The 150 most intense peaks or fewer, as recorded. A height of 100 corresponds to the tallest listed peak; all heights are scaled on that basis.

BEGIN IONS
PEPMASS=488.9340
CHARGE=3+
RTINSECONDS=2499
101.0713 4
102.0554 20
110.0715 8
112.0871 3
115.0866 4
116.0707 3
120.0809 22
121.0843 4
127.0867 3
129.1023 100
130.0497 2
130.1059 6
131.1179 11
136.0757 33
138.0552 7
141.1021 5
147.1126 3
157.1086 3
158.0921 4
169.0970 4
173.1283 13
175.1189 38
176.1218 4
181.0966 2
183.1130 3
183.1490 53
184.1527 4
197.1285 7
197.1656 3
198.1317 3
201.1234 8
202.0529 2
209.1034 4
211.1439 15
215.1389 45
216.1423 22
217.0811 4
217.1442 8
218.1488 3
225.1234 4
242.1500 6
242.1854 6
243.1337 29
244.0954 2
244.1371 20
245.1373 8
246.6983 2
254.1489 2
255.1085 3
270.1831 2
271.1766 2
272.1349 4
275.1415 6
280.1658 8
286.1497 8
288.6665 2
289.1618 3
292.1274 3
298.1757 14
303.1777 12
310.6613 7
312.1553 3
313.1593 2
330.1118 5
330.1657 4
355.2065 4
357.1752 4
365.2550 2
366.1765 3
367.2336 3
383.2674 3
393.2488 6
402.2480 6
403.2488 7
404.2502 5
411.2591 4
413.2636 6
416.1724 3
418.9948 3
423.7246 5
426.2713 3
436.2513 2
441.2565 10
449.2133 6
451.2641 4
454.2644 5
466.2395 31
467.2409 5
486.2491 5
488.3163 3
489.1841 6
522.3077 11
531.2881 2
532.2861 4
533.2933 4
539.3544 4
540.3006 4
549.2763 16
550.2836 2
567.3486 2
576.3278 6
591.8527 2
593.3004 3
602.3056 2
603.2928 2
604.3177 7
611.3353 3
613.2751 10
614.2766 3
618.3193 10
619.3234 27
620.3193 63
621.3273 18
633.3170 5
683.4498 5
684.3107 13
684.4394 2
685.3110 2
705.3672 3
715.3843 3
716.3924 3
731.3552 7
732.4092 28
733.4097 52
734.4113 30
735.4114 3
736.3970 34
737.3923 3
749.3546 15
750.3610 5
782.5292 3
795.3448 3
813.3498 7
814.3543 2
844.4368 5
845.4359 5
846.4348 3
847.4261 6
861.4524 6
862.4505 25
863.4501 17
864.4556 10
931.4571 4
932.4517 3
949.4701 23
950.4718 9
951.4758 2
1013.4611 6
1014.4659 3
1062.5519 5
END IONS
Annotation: 175.12: y(1) | 303.18: y(2) | 466.24: y(3) | 613.28: y(4) | 684.31: y(5) | 813.35: y(6) | 1013.46: y(8) | 242.19: b(2) | 539.35: b(5) | 270.18: b(5)++ | 157.11: y(1)-H2O | 158.09: y(1)-NH3 | 286.15: y(2)-NH3 | 449.21: y(3)-NH3 | 549.28: y(4)-CH4SO | 749.35: y(6)-CH4SO | 795.34: y(6)-H2O | 949.47: y(8)-CH4SO | 1062.55: y(9)-CH4SO | 101.07: Imm-Q | 102.06: Imm-E | 112.09: Imm-R-NH3 | 136.08: Imm-Y | 176.12: y(1) isotope | 467.24: y(3) isotope | 550.28: y(4)-CH4SO isotope | 614.28: y(4) isotope | 685.31: y(5) isotope | 750.36: y(6)-CH4SO isotope | 814.35: y(6) isotope | 950.47: y(8)-CH4SO isotope | 951.48: y(8)-CH4SO 2nd isotope | 1014.47: y(8) isotope
Candidate sequences: {"IKPISLEAM[+15.9949]YQR": "high, 99%"}
Modified residues: oxidation on M9 | Monoisotopic mass: 1463.7806 Da | Explained intensity: 23% | Backbone bonds with an ion: 9 of 11 | Precursor neutral mass: 1463.780 Da | Order not fixed by the main ion series: I1-K2, P3-I4

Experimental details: Proteins were subjected to digestion with trypsin. The mass spectrometer used was Q Exactive, with HCD as the fragmentation method.